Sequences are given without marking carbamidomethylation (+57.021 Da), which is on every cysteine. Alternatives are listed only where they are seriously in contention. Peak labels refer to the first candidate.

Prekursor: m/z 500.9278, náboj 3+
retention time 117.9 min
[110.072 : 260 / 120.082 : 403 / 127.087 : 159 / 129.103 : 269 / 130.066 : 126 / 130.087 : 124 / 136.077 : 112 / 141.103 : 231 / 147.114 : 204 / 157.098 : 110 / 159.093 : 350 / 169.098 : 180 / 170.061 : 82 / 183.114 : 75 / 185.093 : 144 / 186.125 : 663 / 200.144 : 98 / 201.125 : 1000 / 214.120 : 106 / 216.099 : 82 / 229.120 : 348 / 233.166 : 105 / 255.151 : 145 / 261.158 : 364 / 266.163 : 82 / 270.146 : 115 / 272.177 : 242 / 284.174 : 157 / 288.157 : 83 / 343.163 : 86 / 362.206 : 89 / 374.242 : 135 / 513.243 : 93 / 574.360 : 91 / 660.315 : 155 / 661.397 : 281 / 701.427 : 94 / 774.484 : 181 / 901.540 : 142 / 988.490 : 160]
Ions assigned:
y1 +K: 147.114
y2 +H: 284.174
y4 +ND: 513.243
y5 +F: 660.315
y8 +TNL: 988.490
b2 +NV: 214.120
y1-H2O: 129.103
y1-NH3: 130.087
y2-H2O: 266.163
a2: 186.125
immonium H: 110.072
immonium F: 120.082
immonium W: 159.093
Ranked matches: {"NVWLTNLFNDHK": 0.99}
Molecular formula: C69H101N19O19; Monoisotopic mass: 1499.7521 Da; Intensity explained: 38%; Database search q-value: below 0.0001; Precursor neutral mass: 1499.762 Da

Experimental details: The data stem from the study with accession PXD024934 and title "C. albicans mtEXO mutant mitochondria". Taxonomy: Candida albicans. Recorded for this sample: material: isolated mitochondria; extract: FASP trypsin digest. The protease used was trypsin. Fragment spectra were generated by HCD and measured on LTQ Orbitrap Elite.